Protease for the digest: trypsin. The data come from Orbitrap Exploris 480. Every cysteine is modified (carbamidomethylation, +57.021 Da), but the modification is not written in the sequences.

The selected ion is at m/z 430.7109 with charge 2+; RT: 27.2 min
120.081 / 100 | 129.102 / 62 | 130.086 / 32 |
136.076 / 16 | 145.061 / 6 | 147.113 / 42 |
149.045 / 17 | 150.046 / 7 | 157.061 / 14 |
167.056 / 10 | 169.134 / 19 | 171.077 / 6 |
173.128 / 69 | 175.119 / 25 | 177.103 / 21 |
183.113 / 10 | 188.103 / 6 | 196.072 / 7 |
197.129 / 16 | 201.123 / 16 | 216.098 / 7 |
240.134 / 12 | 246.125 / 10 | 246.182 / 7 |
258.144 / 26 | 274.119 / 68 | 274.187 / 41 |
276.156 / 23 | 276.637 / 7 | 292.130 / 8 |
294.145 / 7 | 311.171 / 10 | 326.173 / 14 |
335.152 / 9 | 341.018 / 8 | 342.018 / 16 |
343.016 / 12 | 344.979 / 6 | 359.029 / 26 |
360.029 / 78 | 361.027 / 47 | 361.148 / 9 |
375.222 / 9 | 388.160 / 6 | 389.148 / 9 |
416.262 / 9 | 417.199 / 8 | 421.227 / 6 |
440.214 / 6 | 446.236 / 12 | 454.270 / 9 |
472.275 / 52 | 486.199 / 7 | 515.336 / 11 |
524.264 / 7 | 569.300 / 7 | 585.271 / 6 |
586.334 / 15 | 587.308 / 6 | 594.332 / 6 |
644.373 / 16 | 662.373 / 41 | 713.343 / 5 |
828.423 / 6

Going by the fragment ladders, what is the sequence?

Precursor at m/z 430.7109 and 2+, hence neutral mass 859.407 Da.

The y ladder begins at 19.018 (water plus a proton) and is read from the C-terminus:
y1 147.113: +128.095 = K
y2 276.156: +129.043 = E
y3 375.222: +99.066 = V
y4 472.275: +97.053 = P
y5 569.300: +97.025 = N(-17.03)
From the final y ion to the full peptide (MH+): 291.11 = possibly Q + Y (order not shown)

b ladder (N-terminus first), start = proton (1.007):
b2 145.061: +144.054 = possibly G + S (order not shown)
b3 292.130: +147.069 = F
b4 389.148: +97.018 = N(-17.03)
b5 486.199: +97.051 = P
b6 585.271: +99.072 = V
From the last b ion to the whole peptide (MH+ - H2O): 257.13 = possibly A + W, or E + K, or R + T (order not shown)

These steps get as far as [144.054 Da]FN[-17.0265]PVEK, leaving the gaps open.

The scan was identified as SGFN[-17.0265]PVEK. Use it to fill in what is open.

Gap 144.054 -> SG (144.053)
Total: 859.408 Da calculated, 859.407 Da from the precursor.

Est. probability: 90%
Interpreted peaks: 120.081 -> F immonium | 274.119 -> b3-H2O | 129.102 -> y1-H2O | 472.275 -> y4 | 147.113 -> y1 | 130.086 -> y1-NH3 | 258.144 -> y2-H2O | 276.156 -> y2 | 326.173 -> int. PVE | 454.270 -> y4-H2O | 389.148 -> b4 | 375.222 -> y3 | 292.130 -> b3 | 294.145 -> int. N[-17.0265]PV | 276.637 -> y5-NH3++ | 486.199 -> b5 | 569.300 -> y5 | 145.061 -> b2 | 585.271 -> b6